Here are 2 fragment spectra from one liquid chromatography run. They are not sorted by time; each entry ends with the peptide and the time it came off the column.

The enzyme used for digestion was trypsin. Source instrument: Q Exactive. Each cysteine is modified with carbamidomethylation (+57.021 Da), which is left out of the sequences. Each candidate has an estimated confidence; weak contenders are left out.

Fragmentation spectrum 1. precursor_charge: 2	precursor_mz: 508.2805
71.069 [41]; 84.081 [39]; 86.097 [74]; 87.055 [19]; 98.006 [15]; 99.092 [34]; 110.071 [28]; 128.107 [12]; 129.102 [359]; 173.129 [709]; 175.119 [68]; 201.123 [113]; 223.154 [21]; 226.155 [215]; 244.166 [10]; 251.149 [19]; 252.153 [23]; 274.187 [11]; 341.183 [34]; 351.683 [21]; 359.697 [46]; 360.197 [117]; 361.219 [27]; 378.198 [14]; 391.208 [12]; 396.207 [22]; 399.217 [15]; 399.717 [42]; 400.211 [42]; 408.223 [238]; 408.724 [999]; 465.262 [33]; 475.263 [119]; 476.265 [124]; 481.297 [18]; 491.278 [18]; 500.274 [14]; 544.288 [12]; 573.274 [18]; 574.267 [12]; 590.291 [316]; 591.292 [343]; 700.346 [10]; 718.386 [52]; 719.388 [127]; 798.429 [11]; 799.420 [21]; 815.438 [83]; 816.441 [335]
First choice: SLPKN[+0.9840]NSVR 95%
Fragment matches:
84.081: imm(K-NH3)
86.097: imm(L/I)
87.055: imm(N)
173.129: a2
175.119: y1
201.123: b2
274.187: y2
341.183: internal-PKN[+0.9840]
359.697: y6 2+
361.219: y3
399.217: y7-H2O 2+
408.223: y7 2+
475.263: y4
590.291: y5
718.386: y6
815.438: y7
Eluted at 27.3 min

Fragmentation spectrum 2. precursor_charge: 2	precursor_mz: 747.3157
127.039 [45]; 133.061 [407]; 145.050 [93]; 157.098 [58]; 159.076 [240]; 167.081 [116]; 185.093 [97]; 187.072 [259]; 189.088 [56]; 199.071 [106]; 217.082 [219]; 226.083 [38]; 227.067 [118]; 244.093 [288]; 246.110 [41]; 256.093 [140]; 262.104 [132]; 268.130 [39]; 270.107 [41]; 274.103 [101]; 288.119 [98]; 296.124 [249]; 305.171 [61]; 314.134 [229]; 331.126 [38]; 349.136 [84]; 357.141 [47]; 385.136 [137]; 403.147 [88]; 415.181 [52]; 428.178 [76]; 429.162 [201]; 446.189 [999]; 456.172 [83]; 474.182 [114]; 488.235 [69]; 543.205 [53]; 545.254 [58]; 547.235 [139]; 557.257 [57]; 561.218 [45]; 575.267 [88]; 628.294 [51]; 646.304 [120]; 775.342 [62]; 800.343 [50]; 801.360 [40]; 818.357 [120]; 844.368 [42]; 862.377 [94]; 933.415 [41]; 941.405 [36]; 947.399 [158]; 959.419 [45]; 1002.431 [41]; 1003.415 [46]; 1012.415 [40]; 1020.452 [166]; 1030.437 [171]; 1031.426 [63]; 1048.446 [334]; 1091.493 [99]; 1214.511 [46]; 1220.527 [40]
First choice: DASEASKEETPSEN 99%
Fragment matches:
133.061: y1
157.098: internal-PS-CO
159.076: a2
167.081: internal-PS-H2O
185.093: internal-PS
187.072: b2
189.088: internal-SE-CO
199.071: internal-SE-H2O
217.082: internal-SE
244.093: y2-H2O
246.110: a3
256.093: b3-H2O
262.104: y2
270.107: internal-ASE-H2O
274.103: b3
288.119: internal-ASE
296.124: internal-PSE-H2O
314.134: internal-PSE
331.126: y3-H2O
349.136: y3
385.136: b4-H2O
403.147: b4
415.181: internal-ETPS
428.178: y4-H2O
429.162: y4-NH3
446.189: y4
456.172: b5-H2O
474.182: b5
488.235: internal-KEET
543.205: b6-H2O
547.235: y5
561.218: b6
800.343: b8-H2O
818.357: b8
933.415: y8
947.399: b9
1002.431: y9-H2O
1003.415: y9-NH3
1020.452: y9
1030.437: b10-H2O
1031.426: b10-NH3
1048.446: b10
1091.493: y10
1214.511: b12-H2O
1220.527: y11
Eluted at 32.5 min